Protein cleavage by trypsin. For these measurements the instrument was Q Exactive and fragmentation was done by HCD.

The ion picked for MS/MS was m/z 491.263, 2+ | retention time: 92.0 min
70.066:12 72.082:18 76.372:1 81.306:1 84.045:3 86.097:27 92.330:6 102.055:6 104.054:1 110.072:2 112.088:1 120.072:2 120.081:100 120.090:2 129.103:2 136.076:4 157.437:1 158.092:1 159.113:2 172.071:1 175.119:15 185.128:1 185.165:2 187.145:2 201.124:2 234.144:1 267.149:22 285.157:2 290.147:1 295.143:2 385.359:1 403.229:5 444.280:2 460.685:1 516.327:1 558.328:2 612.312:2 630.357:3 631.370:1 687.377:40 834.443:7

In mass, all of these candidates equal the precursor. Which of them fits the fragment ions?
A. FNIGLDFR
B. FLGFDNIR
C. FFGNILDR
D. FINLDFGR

FFGNILDR, labeled C. Ion matches (b and y): 2 for A, 2 for B, 7 for C and 2 for D.

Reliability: very high
Identified fragments: Imm-F 120.081, y6 687.377, Imm-L/I 86.097, a2 267.149, y1 175.119, y7 834.443, y3 403.229, y5 630.357, b2 295.143, int. GNI 285.157, y1-NH3 158.092, y2 290.147, int. GN 172.071, Imm-R-NH3 112.088